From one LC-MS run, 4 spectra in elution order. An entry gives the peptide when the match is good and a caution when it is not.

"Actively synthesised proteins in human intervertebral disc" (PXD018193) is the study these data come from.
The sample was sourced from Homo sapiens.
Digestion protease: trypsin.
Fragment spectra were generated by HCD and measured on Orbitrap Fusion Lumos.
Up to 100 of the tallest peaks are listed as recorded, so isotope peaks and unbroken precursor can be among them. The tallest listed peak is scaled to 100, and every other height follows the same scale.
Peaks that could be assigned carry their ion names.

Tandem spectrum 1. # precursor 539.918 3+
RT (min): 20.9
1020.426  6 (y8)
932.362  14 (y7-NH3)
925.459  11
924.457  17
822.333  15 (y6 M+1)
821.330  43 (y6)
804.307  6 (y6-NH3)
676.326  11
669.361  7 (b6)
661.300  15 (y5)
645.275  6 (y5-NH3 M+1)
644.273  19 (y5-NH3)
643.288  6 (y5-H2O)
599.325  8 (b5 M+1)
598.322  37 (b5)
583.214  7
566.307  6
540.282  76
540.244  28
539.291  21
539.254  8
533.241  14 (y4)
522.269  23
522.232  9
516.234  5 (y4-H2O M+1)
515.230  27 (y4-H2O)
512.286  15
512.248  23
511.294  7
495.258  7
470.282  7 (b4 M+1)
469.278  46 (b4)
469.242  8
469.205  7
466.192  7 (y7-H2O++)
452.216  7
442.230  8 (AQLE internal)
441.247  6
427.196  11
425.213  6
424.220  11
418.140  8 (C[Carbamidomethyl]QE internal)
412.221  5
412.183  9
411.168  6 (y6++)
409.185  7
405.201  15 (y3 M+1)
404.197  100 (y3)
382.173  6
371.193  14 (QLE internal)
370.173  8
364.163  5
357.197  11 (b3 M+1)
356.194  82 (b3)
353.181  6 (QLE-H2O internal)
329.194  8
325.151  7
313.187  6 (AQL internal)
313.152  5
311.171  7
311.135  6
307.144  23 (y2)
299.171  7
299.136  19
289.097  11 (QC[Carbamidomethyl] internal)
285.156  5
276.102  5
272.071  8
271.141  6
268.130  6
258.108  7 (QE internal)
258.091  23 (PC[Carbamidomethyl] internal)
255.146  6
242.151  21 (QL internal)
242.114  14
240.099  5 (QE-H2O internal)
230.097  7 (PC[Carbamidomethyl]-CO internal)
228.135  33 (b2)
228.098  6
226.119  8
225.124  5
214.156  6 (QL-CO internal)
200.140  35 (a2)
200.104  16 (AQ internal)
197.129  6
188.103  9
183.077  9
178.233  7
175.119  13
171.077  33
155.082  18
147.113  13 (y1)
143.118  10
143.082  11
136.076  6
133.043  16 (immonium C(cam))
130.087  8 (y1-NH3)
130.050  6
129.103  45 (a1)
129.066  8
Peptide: [Carbamidomethyl]-VAQLEAQC[Carbamidomethyl]QEPC[Carbamidomethyl]K
Conf.: moderate, 75%
Alternatives: another sequence or form, very weak, 25%

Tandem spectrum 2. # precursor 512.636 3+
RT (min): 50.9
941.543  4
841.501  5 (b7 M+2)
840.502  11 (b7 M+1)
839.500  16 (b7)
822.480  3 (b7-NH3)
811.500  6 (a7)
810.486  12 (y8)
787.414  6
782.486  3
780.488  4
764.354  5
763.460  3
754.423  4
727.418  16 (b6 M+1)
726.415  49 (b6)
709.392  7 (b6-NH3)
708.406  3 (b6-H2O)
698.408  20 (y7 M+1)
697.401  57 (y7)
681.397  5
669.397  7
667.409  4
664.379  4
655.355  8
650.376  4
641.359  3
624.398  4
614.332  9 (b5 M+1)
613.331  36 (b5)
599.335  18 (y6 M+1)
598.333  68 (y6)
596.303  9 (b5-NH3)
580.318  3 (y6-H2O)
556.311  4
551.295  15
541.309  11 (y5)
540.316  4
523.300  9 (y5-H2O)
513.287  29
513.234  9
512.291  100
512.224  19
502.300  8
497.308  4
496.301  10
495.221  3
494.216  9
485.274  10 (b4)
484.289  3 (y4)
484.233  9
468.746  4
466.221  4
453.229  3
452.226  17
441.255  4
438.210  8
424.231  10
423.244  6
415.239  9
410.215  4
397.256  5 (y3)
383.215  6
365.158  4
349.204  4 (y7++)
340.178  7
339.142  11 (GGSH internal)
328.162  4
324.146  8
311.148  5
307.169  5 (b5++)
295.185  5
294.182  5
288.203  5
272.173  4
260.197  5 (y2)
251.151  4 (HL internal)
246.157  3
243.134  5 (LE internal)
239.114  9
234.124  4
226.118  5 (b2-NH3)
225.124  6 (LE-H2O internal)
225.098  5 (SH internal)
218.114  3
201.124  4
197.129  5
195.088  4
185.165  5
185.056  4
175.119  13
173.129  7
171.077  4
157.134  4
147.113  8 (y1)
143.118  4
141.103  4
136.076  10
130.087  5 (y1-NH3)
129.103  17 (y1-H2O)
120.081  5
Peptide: [Carbamidomethyl]-KGLEQLLVGGSHLK
Conf.: moderate, 70%
Alternatives: another sequence or form, very weak, 30%

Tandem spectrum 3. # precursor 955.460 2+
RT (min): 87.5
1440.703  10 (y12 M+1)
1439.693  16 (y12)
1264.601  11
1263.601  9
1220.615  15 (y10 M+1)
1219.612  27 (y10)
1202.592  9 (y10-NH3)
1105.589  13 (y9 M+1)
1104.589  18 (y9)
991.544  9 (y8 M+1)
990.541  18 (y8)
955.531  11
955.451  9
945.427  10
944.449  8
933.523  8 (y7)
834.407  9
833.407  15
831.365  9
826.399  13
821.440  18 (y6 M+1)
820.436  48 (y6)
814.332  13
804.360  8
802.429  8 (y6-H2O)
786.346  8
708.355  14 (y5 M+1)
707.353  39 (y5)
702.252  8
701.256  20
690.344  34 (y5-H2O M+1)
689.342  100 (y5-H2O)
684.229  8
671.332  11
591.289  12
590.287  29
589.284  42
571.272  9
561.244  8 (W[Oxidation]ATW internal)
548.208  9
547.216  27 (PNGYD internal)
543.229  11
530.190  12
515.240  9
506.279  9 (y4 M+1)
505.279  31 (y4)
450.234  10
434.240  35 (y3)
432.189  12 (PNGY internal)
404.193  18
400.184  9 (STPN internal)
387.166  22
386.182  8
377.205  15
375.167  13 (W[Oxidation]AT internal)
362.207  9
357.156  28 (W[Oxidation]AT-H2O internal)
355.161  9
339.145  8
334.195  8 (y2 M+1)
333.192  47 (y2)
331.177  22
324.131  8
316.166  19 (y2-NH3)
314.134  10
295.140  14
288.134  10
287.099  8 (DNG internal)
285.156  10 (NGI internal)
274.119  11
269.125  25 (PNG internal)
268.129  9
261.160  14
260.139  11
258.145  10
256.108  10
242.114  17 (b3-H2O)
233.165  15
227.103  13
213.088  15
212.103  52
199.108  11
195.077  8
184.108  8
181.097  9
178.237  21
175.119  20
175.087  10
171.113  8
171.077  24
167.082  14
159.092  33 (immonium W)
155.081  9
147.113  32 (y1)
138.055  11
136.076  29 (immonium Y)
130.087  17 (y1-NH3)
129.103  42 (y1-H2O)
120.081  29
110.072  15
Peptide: ASTPNGYDNGIIW[Oxidation]ATWK
Conf.: moderate, 75%
Alternatives: another sequence or form, very weak, 25%

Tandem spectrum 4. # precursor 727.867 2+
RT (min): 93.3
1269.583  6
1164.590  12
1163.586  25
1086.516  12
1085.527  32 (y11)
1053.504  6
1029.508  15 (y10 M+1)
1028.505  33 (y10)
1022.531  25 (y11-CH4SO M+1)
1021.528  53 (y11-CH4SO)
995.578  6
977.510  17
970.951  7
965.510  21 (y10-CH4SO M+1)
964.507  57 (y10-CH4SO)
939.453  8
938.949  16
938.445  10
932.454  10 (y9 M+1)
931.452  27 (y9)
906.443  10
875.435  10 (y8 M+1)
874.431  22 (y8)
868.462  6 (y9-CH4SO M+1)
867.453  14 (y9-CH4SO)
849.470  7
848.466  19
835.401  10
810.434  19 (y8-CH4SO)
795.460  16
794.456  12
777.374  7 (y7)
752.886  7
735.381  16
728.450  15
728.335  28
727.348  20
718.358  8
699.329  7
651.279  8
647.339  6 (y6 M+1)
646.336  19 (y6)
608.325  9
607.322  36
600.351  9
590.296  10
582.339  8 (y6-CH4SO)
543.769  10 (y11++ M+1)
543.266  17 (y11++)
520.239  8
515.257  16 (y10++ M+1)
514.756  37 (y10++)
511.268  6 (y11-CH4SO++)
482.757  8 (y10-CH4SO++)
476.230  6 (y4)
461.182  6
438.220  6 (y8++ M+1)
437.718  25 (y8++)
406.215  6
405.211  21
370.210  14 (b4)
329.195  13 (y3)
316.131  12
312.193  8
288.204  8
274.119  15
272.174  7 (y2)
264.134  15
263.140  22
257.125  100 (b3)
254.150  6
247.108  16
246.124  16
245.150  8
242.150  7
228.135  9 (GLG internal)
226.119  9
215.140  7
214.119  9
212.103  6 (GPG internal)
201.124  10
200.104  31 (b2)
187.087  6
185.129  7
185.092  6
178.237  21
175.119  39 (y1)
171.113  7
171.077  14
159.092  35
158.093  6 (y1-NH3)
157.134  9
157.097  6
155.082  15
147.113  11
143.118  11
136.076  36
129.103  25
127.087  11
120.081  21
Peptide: [Carbamyl]-GVGLGPGPMGLM[Oxidation]GPR
Conf.: strong, 85%
Alternatives: another sequence or form, very weak, 15%
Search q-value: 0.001 | Protein match: Collagen alpha-2(I) chain (COL1A2, P08123) | Location: 85-99